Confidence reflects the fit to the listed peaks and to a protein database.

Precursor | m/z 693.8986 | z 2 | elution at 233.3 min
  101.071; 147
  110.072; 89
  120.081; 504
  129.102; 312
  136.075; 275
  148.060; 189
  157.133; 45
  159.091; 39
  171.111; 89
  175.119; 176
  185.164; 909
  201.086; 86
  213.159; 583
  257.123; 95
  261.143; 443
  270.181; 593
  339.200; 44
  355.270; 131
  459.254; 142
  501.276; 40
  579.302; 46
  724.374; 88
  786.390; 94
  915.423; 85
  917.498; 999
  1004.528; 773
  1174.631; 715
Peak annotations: y7 at 917.498; a2 at 185.164; y8 at 1004.528; y10 at 1174.631; b3 at 270.181; b2 at 213.159; imm(F) at 120.081; y1 at 175.119; imm(Q) at 101.071; y7^2+ at 459.254; LG internal at 171.111; y4 at 579.302; PLQ internal at 339.200; imm(W) at 159.091
Sequence: VLGLSPLQAFWR 99%
Theoretical neutral mass: 1385.7820 Da
Precursor error: +0.5 ppm
Explained intensity: 74%
From protein: Iron ABC transporter, permease protein (PP_5195, Q88CI6)
Location: 171-182
Residues the ladder does not order: V1-L2, P6-Q8, A9-W11

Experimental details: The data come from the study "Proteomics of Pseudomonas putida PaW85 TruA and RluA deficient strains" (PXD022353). The sample comes from Pseudomonas putida KT2440. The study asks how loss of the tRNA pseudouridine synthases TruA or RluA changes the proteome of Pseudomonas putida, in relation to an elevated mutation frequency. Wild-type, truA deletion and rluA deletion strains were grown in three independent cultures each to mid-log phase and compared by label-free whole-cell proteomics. The sample was digested using trypsin. The mass spectrometer used for acquisition was LTQ Orbitrap XL.